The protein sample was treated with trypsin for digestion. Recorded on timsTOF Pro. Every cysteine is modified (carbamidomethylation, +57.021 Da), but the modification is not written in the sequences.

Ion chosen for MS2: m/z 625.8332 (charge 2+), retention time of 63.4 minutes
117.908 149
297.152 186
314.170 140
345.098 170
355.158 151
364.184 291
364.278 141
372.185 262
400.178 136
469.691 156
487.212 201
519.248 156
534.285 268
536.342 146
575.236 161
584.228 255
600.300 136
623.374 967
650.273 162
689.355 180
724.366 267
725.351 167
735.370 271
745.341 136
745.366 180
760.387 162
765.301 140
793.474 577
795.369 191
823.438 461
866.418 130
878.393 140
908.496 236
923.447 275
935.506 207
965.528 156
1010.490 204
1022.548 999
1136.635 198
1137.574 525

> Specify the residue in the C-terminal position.
That is lysine (K).

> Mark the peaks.
536.34: y(4), 623.37: y(5), 793.47: y(7), 965.53: y(9), 1022.55: y(10), 1137.57: y(11), 878.39: b(9), 364.18: int. ISY

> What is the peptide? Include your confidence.
LDGGDGISYLIK, probability 99%

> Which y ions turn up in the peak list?
y4, y5, y7, y9, y10 and y11.

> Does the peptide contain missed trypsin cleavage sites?
Missed sites: 0.